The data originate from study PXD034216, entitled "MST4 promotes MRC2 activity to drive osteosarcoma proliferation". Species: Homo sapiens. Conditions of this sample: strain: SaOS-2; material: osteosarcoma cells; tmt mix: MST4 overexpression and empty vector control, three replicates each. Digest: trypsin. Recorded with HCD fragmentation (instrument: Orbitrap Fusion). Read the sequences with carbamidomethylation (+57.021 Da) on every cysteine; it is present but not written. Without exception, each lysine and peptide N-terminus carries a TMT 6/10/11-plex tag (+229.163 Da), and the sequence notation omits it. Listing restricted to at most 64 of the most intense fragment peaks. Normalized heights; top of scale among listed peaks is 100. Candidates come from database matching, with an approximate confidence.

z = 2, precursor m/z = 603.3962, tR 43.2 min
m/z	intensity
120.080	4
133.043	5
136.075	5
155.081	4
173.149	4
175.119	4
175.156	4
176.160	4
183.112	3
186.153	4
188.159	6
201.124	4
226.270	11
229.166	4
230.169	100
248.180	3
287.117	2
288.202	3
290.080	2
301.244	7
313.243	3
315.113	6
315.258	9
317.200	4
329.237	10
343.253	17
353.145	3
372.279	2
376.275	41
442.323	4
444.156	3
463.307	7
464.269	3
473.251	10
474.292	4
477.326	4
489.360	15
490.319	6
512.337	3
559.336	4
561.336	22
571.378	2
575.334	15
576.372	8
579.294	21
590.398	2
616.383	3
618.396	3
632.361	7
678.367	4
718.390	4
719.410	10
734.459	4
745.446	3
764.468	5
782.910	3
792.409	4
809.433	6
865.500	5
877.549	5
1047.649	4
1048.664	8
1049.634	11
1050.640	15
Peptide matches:
* VLSSLTK - 95%
Modifications: only the fixed ones | Calculated monoisotopic mass: 1204.7797 Da | Cleavages seen: 5 of 6 | Organism: Homo sapiens | Stretches of unproven order: none
Matched peaks:
230.169,cleaved tag
301.244,a1
329.237,b1
376.275,y1
442.323,b2
477.326,y2
590.398,y3
616.383,b4
764.468,y5
877.549,y6